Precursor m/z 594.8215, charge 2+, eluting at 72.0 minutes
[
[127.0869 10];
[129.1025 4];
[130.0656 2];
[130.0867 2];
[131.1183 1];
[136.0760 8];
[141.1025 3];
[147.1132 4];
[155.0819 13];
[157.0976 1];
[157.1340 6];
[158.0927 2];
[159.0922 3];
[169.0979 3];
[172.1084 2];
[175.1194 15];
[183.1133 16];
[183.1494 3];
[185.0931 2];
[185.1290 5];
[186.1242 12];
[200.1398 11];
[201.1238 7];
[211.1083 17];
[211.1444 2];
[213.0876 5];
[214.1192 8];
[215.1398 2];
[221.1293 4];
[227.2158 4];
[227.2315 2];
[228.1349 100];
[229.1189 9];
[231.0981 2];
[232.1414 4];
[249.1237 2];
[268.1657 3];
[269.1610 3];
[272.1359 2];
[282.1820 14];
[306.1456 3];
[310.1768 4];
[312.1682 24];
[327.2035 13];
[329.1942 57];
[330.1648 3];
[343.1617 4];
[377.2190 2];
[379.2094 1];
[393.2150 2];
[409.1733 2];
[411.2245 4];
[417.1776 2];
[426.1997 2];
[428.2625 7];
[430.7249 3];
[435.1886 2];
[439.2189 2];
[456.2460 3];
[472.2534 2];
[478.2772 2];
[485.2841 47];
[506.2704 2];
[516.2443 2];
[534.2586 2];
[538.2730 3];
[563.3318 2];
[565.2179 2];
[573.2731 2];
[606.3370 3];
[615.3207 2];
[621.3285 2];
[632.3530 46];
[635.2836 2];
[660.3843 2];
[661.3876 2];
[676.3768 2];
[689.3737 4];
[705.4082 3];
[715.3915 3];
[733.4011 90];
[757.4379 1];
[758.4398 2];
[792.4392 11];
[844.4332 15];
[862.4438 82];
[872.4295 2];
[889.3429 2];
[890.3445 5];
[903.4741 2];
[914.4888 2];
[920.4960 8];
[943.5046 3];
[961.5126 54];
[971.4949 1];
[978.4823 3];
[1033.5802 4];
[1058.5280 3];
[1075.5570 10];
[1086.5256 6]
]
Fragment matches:
y1 +R	175.1194
y2 +G	232.1414
y3 +P	329.1942
y4 +V	428.2625
y5 +G	485.2841
y6 +F	632.3530
y7 +T	733.4011
y8 +E	862.4438
y9 +V	961.5126
y10 +N	1075.5570
b2 +LN	228.1349
b3 +V	327.2035
b4 +E	456.2460
y1-NH3	158.0927
y3-NH3	312.1682
y6-NH3	615.3207
y7-H2O	715.3915
y8-H2O	844.4332
y9-H2O	943.5046
y9-H2O²⁺	472.2534
y10-NH3	1058.5280
b2-NH3	211.1083
b3-NH3	310.1768
b4-NH3	439.2189
a2	200.1398
int. PG-CO	127.0869
int. GV-CO	129.1025
int. PG	155.0819
int. GV	157.0976
int. NV-CO	186.1242
int. VE-CO	201.1238
int. ET-H2O	213.0876
int. NV	214.1192
int. TF-CO	221.1293
int. VE	229.1189
int. ET	231.0981
int. TF	249.1237
int. TFG	306.1456
int. VET	330.1648
int. NVE	343.1617
int. ETFG	435.1886
Leading candidate: LNVETFGVPGR
Probability: 0.99
Modified residues: none; Elemental formula: C53H85N15O16; Share of listed intensity explained: 79%; From protein: Zgc:55673 protein (lsm14b, A8E580); Position in protein: 338-348; Species: Danio rerio

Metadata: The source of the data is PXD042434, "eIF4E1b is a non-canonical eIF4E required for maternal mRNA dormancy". The material is from Danio rerio. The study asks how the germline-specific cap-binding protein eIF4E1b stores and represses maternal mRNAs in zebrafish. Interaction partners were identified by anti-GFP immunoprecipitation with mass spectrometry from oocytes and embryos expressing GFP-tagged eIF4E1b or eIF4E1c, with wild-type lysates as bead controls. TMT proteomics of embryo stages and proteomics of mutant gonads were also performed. Anti-GFP agarose immunoprecipitation from oocyte or embryo lysates, on-bead tryptic digestion; nanoLC (PepMap C18, 120 min gradient) on Orbitrap Exploris 480 or Orbitrap Eclipse with FAIMS, data-dependent acquisition. The protease used was trypsin. Fragmentation method: HCD.